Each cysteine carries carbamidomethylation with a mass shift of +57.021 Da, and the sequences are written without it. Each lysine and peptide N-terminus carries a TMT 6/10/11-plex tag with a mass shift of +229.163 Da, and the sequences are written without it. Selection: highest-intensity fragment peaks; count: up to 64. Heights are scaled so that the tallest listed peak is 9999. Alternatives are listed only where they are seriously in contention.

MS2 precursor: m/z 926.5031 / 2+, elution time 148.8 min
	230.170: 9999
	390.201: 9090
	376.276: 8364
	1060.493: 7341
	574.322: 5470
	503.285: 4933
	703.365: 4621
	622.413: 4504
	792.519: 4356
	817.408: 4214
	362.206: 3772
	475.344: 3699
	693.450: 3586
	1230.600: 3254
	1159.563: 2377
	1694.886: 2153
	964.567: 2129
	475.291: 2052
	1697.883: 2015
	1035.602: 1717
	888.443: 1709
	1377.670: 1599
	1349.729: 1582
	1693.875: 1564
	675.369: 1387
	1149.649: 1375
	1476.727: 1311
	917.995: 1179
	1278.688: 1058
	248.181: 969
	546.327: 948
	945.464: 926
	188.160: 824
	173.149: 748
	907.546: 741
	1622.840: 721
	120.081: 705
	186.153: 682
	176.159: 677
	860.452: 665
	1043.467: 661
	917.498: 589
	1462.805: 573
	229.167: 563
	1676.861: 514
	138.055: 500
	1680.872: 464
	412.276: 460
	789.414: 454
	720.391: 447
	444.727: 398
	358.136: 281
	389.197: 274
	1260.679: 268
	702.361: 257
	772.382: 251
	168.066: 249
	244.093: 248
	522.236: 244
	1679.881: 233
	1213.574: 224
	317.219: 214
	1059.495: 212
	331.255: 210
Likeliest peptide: CLAENAGDVAFVK
Posterior probability: 0.99
Other candidates: none close
Modified residues: only the fixed ones; Calculated mass: 1850.9966 Da; Matched intensity: 87%; Bond coverage: 12 of 12; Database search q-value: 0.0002; Protein match: Lactotransferrin (LTF, P02788); Residues: 553-565; Residues whose order the peaks leave open: none
Peak annotations:
* 120.081 = immonium F
* 230.170 = intact tag
* 244.093 = int. EN
* 358.136 = int. NAGD
* 362.206 = a1
* 376.276 = y1
* 390.201 = b1
* 475.291 = a2
* 475.344 = y2
* 503.285 = b2
* 546.327 = a3
* 574.322 = b3
* 622.413 = y3
* 675.369 = y11^2
* 693.450 = y4
* 703.365 = b4
* 789.414 = a5
* 792.519 = y5
* 817.408 = b5
* 860.452 = a6
* 888.443 = b6
* 907.546 = y6
* 917.498 = precursor-H2O^2
* 917.995 = precursor-NH3^2
* 945.464 = b7
* 964.567 = y7
* 1035.602 = y8
* 1043.467 = b8-NH3
* 1060.493 = b8
* 1149.649 = y9
* 1159.563 = b9
* 1213.574 = b10-NH3
* 1230.600 = b10
* 1260.679 = y10-H2O
* 1278.688 = y10
* 1349.729 = y11
* 1377.670 = b11
* 1462.805 = y12
* 1476.727 = b12

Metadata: Origin (species): Homo sapiens. The sample: material: lung tissue; clinical group: never-smoker lung adenocarcinoma without EGFR or ALK alteration; extract: tryptic peptides, high-pH reversed-phase fraction, global proteome; fraction: 17. The digesting enzyme was trypsin. How were the spectra acquired? On Q Exactive, using HCD.